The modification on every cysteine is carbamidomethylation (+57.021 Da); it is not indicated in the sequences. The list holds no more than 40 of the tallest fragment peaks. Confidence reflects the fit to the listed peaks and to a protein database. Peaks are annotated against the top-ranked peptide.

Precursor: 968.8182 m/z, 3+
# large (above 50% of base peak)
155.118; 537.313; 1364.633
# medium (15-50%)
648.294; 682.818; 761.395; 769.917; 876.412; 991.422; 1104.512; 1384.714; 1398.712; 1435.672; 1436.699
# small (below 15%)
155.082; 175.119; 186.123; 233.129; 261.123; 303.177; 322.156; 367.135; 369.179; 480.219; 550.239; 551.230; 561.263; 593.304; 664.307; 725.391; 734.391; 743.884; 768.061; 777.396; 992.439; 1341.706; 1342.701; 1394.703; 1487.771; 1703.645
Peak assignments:
mz,ion
175.119,y1
303.177,y2
561.263,y4
648.294,y5
682.818,y11++
876.412,y7
991.422,y8
1104.512,y9
1364.633,y11
1435.672,y12
First choice: (carb)-IIKDHLLEESTFAPYIDDLSEEQR
Reliability: high, 90%
Not ruled out: none
Formula: C128H198N32O45
Monoisotopic mass: 2903.4189 Da
Precursor error: +4.8 ppm
Bond coverage: 9 of 23
Protein: Reticulon-1 (RTN1, Q16799)
Position in protein: 249-272
Protein's organism: Homo sapiens
Neutral mass: 2903.433 Da
Order taken from the database: I1-F12, P14-Y15, D18-L19

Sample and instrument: The sample comes from Homo sapiens. Digestion enzyme: trypsin. Dissociation method: HCD.